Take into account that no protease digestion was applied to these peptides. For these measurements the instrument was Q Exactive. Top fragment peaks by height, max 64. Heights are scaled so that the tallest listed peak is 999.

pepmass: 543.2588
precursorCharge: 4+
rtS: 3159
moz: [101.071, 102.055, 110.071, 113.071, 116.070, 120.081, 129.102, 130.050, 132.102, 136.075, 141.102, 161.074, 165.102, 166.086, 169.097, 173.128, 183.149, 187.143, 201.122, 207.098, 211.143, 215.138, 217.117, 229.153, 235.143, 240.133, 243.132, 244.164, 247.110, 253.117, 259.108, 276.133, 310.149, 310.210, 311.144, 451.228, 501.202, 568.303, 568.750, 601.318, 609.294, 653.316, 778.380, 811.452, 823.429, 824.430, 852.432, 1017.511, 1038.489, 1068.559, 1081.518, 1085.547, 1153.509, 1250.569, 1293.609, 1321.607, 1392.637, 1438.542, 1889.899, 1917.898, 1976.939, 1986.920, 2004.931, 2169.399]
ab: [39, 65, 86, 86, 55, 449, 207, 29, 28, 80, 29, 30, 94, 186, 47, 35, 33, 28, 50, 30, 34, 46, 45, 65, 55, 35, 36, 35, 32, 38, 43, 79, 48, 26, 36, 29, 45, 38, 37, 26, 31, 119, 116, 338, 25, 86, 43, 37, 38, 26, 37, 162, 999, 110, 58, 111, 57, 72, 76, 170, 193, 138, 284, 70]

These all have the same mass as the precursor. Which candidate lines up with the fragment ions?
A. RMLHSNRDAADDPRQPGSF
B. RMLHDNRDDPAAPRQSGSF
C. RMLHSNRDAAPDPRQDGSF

RMLHDNRDDPAAPRQSGSF, choice B.

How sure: very strong
Identified fragments: y1 (166.086); y2 (253.117); y7 (778.380); y10 (1017.511); b3(2+) (201.122); b5 (653.316); b8 (1038.489); b9 (1153.509); b10 (1250.569); b11 (1321.607); b12 (1392.637); b17 (1917.898); b18 (2004.931); b9-NH3(2+) (568.750); b18-H2O (1986.920); a11 (1293.609); a17 (1889.899); a18 (1976.939); internal PA-CO (141.102); internal PA (169.097); internal PAA (240.133); internal DNRD (501.202); immonium Q (101.071); immonium H (110.071); immonium F (120.081)